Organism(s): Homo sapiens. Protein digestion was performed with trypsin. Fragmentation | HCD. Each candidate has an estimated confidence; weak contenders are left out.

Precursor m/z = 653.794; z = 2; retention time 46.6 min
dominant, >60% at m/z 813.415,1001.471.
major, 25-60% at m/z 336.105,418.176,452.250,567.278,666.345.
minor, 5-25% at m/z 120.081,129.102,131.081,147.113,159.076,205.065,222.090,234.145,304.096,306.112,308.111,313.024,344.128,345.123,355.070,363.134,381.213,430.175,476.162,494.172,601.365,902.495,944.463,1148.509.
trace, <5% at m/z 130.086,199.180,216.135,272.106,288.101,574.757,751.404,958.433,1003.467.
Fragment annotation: [(147.11, "y1"), (234.15, "y2"), (381.21, "y3"), (452.25, "y4"), (567.28, "y5"), (666.35, "y6"), (813.42, "y7"), (944.46, "y8"), (1001.47, "y9"), (1148.51, "y10"), (574.76, "y10^2"), (159.08, "b2"), (306.11, "b3"), (363.13, "b4"), (494.17, "b5"), (129.10, "y1-18"), (130.09, "y1-17"), (216.14, "y2-18"), (288.10, "b3-18"), (345.12, "b4-18"), (430.18, "b5-64"), (476.16, "b5-18"), (131.08, "a2"), (205.07, "int M[Oxidation]G"), (336.11, "int M[Oxidation]GM"), (120.08, "imm(F)")]
Top hit: SAM[Oxidation]GMFVDAFSK (prob. 0.99)
Modifications: oxidation on M3
Organism: Homo sapiens
Observed mass: 1305.573 Da
Order not shown by the fragments: S1-A2